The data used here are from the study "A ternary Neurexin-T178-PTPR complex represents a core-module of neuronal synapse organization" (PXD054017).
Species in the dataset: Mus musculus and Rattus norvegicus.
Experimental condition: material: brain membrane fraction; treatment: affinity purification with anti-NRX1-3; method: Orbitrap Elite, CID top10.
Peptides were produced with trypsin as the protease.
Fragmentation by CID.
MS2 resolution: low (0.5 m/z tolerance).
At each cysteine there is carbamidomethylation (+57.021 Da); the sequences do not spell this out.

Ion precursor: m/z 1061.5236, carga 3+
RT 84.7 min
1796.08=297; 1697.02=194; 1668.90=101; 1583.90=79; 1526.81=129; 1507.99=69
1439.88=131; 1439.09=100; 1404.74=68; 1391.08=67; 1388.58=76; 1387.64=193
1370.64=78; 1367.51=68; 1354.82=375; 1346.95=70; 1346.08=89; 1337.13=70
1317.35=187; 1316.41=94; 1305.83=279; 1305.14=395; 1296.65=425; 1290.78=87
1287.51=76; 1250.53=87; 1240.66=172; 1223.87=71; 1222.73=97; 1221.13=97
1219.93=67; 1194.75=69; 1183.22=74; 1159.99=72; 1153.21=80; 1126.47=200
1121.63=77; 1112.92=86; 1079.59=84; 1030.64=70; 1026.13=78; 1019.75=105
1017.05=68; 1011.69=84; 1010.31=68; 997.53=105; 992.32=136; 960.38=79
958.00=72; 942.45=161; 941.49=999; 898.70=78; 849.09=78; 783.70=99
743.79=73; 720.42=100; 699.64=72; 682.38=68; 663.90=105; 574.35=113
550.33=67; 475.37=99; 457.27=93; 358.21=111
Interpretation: FIS(fo)VVPSNFIGHLSGLVFNGQPYMDQCK [60%]; or (fo)-FISVVPSNFIGHLSGLVFNGQPYMDQCK [20%]
Matched peaks for the first candidate:
1796.08=297 (b(17)); 1697.02=194 (b(16)); 1668.90=101 (?); 1583.90=79 (b(15)); 1526.81=129 (b(14)); 1507.99=69 (?)
1439.88=131 (b(13)); 1439.09=100 (b(26)²⁺); 1404.74=68 (?); 1391.08=67 (?); 1388.58=76 (y(11) isotope); 1387.64=193 (y(11))
1370.64=78 (y(11)-NH3); 1367.51=68 (?); 1354.82=375 (y(24)²⁺); 1346.95=70 (?); 1346.08=89 (?); 1337.13=70 (?)
1317.35=187 (b(24)²⁺); 1316.41=94 (?); 1305.83=279 (?); 1305.14=395 (y(23)²⁺); 1296.65=425 (?); 1290.78=87 (?)
1287.51=76 (?); 1250.53=87 (?); 1240.66=172 (y(10)); 1223.87=71 (?); 1222.73=97 (?); 1221.13=97 (?)
1219.93=67 (?); 1194.75=69 (?); 1183.22=74 (?); 1159.99=72 (?); 1153.21=80 (?); 1126.47=200 (y(9))
1121.63=77 (b(21)²⁺); 1112.92=86 (b(21)-H2O²⁺); 1079.59=84 (?); 1030.64=70 (?); 1026.13=78 (y(18)²⁺); 1019.75=105 (b(9))
1017.05=68 (y(18)-H2O²⁺); 1011.69=84 (?); 1010.31=68 (?); 997.53=105 (y(17)²⁺); 992.32=136 (?); 960.38=79 (?)
958.00=72 (?); 942.45=161 (y(7) isotope); 941.49=999 (y(7)); 898.70=78 (b(17)²⁺); 849.09=78 (b(16)²⁺); 783.70=99 (b(15)-H2O²⁺)
743.79=73 (?); 720.42=100 (b(13)²⁺); 699.64=72 (?); 682.38=68 (?); 663.90=105 (b(12)²⁺); 574.35=113 (b(5))
550.33=67 (y(4)); 475.37=99 (b(4)); 457.27=93 (b(4)-H2O); 358.21=111 (b(3)-H2O)